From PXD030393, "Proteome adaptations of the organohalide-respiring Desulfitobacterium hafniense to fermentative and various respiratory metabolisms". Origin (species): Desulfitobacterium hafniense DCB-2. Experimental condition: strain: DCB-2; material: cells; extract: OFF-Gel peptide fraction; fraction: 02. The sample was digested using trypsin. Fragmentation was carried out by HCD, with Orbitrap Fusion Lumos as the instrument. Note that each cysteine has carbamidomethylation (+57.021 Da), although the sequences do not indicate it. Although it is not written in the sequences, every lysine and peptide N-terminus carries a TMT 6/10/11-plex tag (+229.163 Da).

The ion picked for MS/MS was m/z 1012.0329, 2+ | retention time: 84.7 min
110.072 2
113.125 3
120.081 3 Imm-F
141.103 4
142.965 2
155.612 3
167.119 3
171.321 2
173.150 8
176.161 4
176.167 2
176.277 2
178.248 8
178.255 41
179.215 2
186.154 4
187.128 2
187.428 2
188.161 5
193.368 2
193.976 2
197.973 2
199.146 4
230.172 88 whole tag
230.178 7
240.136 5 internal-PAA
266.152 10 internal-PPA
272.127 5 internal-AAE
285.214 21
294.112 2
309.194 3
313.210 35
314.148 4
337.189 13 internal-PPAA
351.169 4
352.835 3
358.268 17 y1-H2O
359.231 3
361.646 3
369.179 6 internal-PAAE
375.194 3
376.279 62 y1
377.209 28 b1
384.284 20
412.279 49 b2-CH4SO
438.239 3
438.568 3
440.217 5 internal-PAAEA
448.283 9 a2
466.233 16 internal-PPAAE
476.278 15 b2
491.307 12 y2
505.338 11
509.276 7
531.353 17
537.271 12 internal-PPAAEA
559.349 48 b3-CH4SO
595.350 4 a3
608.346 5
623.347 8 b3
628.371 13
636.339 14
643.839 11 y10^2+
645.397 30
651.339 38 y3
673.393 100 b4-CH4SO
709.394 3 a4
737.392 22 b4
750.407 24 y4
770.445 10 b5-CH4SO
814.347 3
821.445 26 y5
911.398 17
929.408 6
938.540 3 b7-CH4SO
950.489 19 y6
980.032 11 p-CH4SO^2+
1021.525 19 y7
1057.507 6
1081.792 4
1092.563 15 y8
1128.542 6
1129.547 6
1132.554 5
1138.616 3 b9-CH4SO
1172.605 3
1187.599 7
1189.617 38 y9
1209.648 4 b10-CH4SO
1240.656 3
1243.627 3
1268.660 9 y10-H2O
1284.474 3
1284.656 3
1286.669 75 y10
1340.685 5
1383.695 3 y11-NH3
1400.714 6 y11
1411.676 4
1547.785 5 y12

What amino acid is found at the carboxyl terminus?
Lysine, K.

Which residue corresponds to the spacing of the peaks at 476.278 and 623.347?
Between the peaks lies a gap of 147.069, matching phenylalanine (F), for which the residue mass is 147.068.

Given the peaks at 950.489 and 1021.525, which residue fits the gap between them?
The peaks are 71.036 apart, matching alanine (A) with residue mass 71.037.

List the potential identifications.
M(ox)VFNPPAAEAVCDK, very strong, 99%

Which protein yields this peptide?
Adenylate kinase (adk, B8G1Y7), residues 139 to 152.

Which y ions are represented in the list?
y1, y2, y3, y4, y5, y6, y7, y8, y9, y10, y11 and y12.

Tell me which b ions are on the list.
b1, b2, b3 and b4.

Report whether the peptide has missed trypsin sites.
None were missed.